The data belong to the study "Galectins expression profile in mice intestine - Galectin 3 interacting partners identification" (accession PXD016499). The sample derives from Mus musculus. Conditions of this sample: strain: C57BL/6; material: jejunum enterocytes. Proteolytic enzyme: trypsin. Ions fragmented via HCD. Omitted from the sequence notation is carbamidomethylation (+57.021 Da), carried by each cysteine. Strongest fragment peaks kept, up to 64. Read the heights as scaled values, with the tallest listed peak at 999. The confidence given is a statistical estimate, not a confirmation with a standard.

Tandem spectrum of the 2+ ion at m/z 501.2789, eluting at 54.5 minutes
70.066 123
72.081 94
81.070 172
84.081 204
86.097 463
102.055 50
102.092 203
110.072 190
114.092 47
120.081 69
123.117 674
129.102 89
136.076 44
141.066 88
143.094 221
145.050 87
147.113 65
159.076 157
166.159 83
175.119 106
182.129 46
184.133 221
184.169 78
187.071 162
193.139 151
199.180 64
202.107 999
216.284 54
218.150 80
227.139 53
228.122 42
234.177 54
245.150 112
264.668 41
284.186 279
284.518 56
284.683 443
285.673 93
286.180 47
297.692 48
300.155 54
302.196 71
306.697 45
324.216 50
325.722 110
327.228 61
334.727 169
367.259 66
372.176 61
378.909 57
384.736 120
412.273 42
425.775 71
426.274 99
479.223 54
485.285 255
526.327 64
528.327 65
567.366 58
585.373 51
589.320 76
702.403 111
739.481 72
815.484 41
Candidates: {"GEILEEIAK": 0.90}
Modified residues: none
Molecular formula: C44H76N10O16
Theoretical neutral mass: 1000.5441 Da
Error: -0.8 ppm
Matched intensity: 19%
Backbone bonds with an ion: 5 of 8
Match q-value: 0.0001
Taxon: Mus musculus
Stretches of unproven order: G1-E2, E5-I7
Identified fragments:
147.113	y1
218.150	y2
589.320	y5
702.403	y6
815.484	y7
187.071	b2
300.155	b3
129.102	y1-H2O
159.076	a2
84.081	immonium K-NH3
86.097	immonium L/I
102.055	immonium E